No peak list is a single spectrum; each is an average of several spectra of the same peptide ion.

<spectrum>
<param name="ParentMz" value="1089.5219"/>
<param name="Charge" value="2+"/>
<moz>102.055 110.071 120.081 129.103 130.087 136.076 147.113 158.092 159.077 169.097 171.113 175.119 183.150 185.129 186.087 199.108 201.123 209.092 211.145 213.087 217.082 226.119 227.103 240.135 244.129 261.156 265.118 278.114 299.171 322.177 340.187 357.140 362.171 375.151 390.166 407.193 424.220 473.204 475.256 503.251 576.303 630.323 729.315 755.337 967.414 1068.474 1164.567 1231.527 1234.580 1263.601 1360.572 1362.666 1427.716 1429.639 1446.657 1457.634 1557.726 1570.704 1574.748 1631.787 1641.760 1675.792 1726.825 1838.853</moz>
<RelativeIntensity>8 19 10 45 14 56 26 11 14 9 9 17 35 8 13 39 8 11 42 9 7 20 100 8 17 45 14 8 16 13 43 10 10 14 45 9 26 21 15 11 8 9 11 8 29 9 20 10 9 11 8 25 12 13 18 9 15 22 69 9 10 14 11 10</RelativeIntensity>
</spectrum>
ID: LPEYTPDVNQLYDALYNK with a sodium ion in place of a proton (+21.982 Da) (unlocalised)
Est. probability: 99%
Assignments: 102.055 imm(E), 129.103 y1-H2O, 130.087 y1-NH3, 136.076 imm(Y), 147.113 y1, 171.113 int TP-CO, 183.150 a2, 185.129 int AL, 199.108 int TP, 209.092 int PE-H2O, 211.145 b2, 213.087 int PD, 227.103 int PE, 244.129 y2-NH3, 261.156 y2, 265.118 int YT, 278.114 int YN, 322.177 b3-H2O, 340.187 b3, 362.171 int YTP, 390.166 int PEY, 407.193 y3-NH3, 424.220 y3, 475.256 a4, 503.251 b4, 1263.601 y10, 1362.666 y11, 1557.726 y13-NH3, 1570.704 b13, 1574.748 y13, 1675.792 y14, 1838.853 y15

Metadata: Origin (species): Escherichia coli. Fragmentation was carried out by HCD.